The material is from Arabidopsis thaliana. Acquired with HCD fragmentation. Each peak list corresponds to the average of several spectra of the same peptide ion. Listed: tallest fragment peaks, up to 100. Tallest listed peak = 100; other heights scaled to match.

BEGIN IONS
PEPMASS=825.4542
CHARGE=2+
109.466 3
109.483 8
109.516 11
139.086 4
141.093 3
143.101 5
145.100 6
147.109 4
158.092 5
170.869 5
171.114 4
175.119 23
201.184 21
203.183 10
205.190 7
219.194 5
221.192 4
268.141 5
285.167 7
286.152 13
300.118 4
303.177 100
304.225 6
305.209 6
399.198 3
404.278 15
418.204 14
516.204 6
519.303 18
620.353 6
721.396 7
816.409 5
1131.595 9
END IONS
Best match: [iTRAQ8plex]-VDTTILGLDDQR (very high)
Modifications: an iTRAQ 8-plex tag on the N-terminus
Intensity explained: 68%
Bond coverage: 8 of 11
Protein match: Glucose-1-phosphate adenylyltransferase small subunit, chloroplastic (APS1, P55228)
Annotated peaks:
175.119: y1
303.177: y2
418.204: y3
816.409: y7
1131.595: y10
404.278: b1
519.303: b2
620.353: b3
721.396: b4
158.092: y1-NH3
285.167: y2-H2O
286.152: y2-NH3
516.204: y4-NH3
171.114: internal LG
305.209: tag ion